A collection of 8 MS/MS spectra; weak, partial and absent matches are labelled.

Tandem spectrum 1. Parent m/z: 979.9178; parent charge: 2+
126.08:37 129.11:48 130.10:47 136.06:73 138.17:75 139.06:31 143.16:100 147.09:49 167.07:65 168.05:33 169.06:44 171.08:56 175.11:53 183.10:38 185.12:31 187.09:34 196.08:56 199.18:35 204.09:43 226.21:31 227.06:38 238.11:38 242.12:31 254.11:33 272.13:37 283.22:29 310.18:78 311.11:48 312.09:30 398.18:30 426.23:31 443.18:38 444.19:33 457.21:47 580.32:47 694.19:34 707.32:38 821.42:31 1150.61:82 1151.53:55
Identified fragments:
129.11: y1-H2O+
136.06: Imm-Y
143.16: a2+
147.09: y1+
171.08: b2+
272.13: a3+
283.22: b3-NH3+
310.18: y2+
426.23: b5-H2O+
457.21: y3+
707.32: y5+
821.42: y6+
1150.61: y9+
1151.53: y9+ 13C
Best candidate: GLEGSPST[Phospho]PTMNSYFYK - uncertain; or GLEGS[Phospho]PSTPTMNSYFYK - outside chance; or GLEGSPS[Phospho]TPTMNSYFYK - outside chance
The doubt is over which residue is modified.

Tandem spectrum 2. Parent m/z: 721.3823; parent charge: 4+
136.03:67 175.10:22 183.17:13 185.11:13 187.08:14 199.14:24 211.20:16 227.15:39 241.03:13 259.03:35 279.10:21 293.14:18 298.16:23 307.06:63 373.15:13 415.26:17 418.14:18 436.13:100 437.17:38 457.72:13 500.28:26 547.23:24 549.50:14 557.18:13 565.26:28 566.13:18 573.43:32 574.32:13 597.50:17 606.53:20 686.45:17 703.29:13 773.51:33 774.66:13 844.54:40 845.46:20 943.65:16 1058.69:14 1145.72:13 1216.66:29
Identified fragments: nothing assigned
Best candidate: unknown

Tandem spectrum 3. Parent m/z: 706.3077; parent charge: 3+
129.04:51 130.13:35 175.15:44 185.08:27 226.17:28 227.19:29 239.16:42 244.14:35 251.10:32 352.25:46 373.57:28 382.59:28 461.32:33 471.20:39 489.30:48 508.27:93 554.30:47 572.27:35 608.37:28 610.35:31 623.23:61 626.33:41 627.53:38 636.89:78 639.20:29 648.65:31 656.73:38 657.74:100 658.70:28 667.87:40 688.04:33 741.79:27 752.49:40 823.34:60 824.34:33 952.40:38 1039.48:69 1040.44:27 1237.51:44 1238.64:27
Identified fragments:
175.15: y1+
239.16: b2+
352.25: b3+
489.30: b4+
508.27: y4+
608.37: b5-H2O+
623.23: y5+
626.33: b5+
639.20: b11-H2O++ or b11-NH3++
648.65: b17+++
752.49: y6+
823.34: y7+
824.34: y7+ 13C
952.40: y8+
1039.48: y9+
1040.44: y9+ 13C
1237.51: y11+
1238.64: y11+ 13C
Best candidate: HTLHHSS[Phospho]PTSEAEDFVSR - favoured; or HTLHHS[Phospho]SPTSEAEDFVSR - outside chance
The doubt is over which residue is modified.

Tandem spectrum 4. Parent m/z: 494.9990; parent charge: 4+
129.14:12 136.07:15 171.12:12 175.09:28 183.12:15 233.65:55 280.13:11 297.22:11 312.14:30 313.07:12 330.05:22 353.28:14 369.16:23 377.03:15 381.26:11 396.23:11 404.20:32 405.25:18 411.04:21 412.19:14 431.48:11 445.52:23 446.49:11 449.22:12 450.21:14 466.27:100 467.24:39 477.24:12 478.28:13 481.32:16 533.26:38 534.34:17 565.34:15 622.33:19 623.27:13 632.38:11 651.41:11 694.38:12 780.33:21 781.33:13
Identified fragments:
175.09: y1+
233.65: y4++
312.14: y2+
369.16: y3+
449.22: y4-NH3+
466.27: y4+
467.24: y4+ 13C
565.34: y5+
622.33: y6+
651.41: b6+
780.33: b7+
781.33: b7+ 13C
Best candidate: APVHFVEPLS[Phospho]PTGVPGHR - favoured; or APVHFVEPLSPT[Phospho]GVPGHR - outside chance
The doubt is over which residue is modified.

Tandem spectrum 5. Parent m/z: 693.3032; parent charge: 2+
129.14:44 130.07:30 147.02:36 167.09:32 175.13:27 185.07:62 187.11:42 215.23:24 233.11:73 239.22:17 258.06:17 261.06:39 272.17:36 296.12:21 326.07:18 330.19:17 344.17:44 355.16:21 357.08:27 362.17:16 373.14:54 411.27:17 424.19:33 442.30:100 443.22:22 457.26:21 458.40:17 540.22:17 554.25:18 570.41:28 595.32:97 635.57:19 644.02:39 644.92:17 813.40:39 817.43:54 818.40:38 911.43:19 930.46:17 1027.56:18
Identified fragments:
129.14: y1-H2O+
147.02: y1+
233.11: a2+
258.06: y2-H2O+
261.06: b2+
344.17: b3-H2O+
355.16: y3-H2O+
362.17: b3+
373.14: y3+
442.30: y4-H3PO4+
443.22: y4-H3PO4+ 13C
457.26: b4-H2O+
540.22: y4+
554.25: y9-H2O++
570.41: y5-H3PO4+
644.02: parent-H3PO4++
813.40: y7-H3PO4+
911.43: y7+
1027.56: y9-H3PO4+
Best candidate: EMTLDQKS[Phospho]PEK - secure

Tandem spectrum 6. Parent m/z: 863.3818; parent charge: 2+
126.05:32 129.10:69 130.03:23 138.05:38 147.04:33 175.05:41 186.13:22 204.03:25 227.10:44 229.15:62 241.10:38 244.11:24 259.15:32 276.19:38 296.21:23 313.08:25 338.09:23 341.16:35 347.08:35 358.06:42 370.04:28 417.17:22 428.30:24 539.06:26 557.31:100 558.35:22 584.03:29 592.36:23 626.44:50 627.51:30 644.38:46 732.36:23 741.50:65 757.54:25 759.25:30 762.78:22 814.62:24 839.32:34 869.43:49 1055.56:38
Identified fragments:
175.05: y1+
229.15: b2+
276.19: y2+
341.16: b3-NH3+
347.08: y3+
358.06: b3+
417.17: a4+
557.31: y5+
558.35: y5+ 13C
592.36: y10-H3PO4++
757.54: y13-H3PO4++
759.25: b6+
814.62: parent-H3PO4++
839.32: y7+
869.43: y8-H3PO4+
1055.56: y9-H3PO4+
Best candidate: NNESQWKDS[Phospho]PLATR - secure

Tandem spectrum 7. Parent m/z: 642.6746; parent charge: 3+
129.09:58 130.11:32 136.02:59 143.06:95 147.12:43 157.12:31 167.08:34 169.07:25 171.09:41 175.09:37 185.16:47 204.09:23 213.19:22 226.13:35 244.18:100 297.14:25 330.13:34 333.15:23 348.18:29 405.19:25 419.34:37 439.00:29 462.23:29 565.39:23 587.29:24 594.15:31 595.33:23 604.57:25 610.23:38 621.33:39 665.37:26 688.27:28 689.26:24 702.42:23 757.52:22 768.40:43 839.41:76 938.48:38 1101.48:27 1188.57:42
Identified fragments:
129.09: y1-H2O+
147.12: y1+
213.19: b4++
226.13: b2+
244.18: y2+
297.14: b3+
419.34: y7++
587.29: y5+
610.23: parent-H3PO4+++
621.33: b12-H3PO4++ or b6-H2O+
702.42: y13-H3PO4++
768.40: b14-H2O++
1101.48: y9+
1188.57: y10+
Best candidate: KPAQTLVSPS[Phospho]HLLTEPK - uncertain; or KPAQTLVSPSHLLT[Phospho]EPK - outside chance; or KPAQTLVS[Phospho]PSHLLTEPK - outside chance
The doubt is over which residue is modified.

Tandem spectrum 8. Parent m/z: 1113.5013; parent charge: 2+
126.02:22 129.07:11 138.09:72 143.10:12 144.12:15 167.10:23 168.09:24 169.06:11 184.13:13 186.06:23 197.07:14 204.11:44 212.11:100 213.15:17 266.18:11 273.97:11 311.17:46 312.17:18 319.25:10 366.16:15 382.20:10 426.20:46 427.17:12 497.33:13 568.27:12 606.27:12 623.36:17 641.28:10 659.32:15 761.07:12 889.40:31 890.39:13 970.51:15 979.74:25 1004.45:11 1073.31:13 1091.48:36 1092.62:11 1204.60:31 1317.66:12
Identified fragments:
129.07: y1-H2O+
143.10: a2+
186.06: y2-H2O+
204.11: y2+
319.25: y3+
382.20: b4+
568.27: a6+
659.32: y6-H3PO4+
889.40: y8-H3PO4+
890.39: y8-H3PO4+ 13C
979.74: y19-H3PO4++ or y18++
1004.45: y9-H3PO4+
1091.48: y10-H3PO4+
1092.62: y10-H3PO4+ 13C
1204.60: y11-H3PO4+
1317.66: y12-H3PO4+
Best candidate: AVPNVDAGSIISDTERS[Phospho]DDGK - favoured; or AVPNVDAGSIISDT[Phospho]ERSDDGK - outside chance
The doubt is over which residue is modified.

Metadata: Taxon: Mus musculus. Spectra were acquired on Orbitrap Fusion Lumos. Fragment masses are of low resolution, good to about 0.5 m/z.